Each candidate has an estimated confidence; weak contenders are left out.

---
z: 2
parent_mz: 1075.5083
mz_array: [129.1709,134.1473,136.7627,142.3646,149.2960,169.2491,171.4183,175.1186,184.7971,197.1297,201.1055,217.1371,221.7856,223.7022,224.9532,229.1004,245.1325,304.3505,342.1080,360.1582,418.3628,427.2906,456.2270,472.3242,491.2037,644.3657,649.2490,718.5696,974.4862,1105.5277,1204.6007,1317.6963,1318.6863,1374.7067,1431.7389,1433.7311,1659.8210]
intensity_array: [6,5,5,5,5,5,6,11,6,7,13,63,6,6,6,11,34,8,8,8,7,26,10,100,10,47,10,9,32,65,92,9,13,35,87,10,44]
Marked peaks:
m/z 175.12: y1
m/z 201.11: int. PM-CO
m/z 217.14: a2
m/z 229.10: int. PM
m/z 245.13: b2
m/z 360.16: int. LMD
m/z 456.23: int. PMGGI
m/z 472.32: y4
m/z 491.20: b4
m/z 644.37: y6
m/z 974.49: y9
m/z 1105.53: y10
m/z 1204.60: y11
m/z 1317.70: y12
m/z 1374.71: y13
m/z 1431.74: y14
m/z 1659.82: y16
Peptide candidates:
* MLMDPMGGIVMTNDGN(+0.98)AILR 98%
Calculated monoisotopic mass: 2149.0040 Da; Error: -0.9 ppm; Matched intensity: 81%; Measured neutral mass: 2149.002 Da; Stretches of unproven order: M1-L2, M3-D4, P5-M6, T12-D14, G15-N16, A17-L19

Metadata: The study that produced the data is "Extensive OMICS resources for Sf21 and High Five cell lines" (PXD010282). The study covers Spodoptera frugiperda and Trichoplusia ni. Sample details: strain: High Five; material: cells; extract: tryptic peptides, high pH reversed-phase prefractionated; method: MaxQuant Andromeda peak list, HCD FTMS. Cleavage enzyme: trypsin. The peak lists were processed by MaxQuant, which moves fragments of known charge to their 1+ m/z.